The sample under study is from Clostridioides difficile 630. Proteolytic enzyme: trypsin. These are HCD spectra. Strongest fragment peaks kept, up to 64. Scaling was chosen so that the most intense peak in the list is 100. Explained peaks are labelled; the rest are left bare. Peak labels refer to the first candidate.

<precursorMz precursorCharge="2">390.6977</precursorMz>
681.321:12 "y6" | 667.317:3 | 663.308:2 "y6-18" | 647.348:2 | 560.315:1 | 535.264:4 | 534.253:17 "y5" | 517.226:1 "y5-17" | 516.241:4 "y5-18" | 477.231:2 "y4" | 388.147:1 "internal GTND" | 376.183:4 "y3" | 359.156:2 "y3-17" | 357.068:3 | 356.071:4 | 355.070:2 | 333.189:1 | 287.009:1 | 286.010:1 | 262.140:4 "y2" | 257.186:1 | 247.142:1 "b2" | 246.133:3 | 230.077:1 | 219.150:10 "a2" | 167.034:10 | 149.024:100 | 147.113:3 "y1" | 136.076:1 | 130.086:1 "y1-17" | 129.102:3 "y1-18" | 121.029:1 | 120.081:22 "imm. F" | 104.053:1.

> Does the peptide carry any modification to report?
None to report.

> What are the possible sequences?
#1 VFGTNDK, 0.99

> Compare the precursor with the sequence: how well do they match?
The deviation from the calculated m/z of 390.6980 is -0.7 ppm.

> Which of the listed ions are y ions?
y1, y2, y3, y4, y5 and y6.

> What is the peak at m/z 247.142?
m/z 247.142, ion b2, the first 2 residues (VF), charge 1+.